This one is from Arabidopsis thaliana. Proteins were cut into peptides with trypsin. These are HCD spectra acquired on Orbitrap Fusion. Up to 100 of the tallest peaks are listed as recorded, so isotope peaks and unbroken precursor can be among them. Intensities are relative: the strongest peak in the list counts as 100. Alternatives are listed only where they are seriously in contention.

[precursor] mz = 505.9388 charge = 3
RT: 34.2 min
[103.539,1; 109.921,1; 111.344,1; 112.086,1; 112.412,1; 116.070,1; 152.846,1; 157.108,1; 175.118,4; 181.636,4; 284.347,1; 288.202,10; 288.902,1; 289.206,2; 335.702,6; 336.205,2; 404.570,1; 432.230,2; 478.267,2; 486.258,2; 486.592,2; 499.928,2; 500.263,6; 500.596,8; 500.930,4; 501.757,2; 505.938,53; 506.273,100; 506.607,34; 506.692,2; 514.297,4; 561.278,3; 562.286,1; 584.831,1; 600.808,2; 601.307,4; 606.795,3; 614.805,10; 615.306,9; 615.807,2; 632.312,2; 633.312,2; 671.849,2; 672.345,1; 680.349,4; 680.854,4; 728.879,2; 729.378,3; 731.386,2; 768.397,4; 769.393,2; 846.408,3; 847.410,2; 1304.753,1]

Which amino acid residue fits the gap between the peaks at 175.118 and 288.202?
Observed difference: 113.084. Matching residue: leucine or isoleucine (L/I). Residue mass: 113.084.

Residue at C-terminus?
Arginine (R).

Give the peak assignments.
175.12 is y1, 288.20 is y2, 514.30 is y4, 335.70 is y5^2, 478.27 is y8^2, 680.35 is y11^2, 432.23 is b3, 561.28 is b4, 632.31 is b5, 731.39 is b6, 846.41 is b7, 501.76 is b8^2, 614.81 is b10^2, 157.11 is y1-18, 768.40 is y6-17, 499.93 is p-18^3, 500.26 is p-17^3, 505.94 is p^3, 112.09 is imm. R-17, 289.21 is y2+i, 336.21 is y5^2+i, 500.60 is p-17^3+i, 500.93 is p-17^3+2i, 562.29 is b4+i, 615.31 is b10^2+i, 615.81 is b10^2+2i, 633.31 is b5+i, 680.85 is y11^2+i, 769.39 is y6-17+i, 847.41 is b7+i

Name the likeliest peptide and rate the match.
RFQEAVDRPEIR
Assignment confidence: very high, 99%
Next best: none in contention

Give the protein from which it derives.
Acetyl-coenzyme A carboxylase carboxyl transferase subunit alpha, chloroplastic (CAC3, Q9LD43), residues 565 to 576; number of other genes with the same peptide: 1.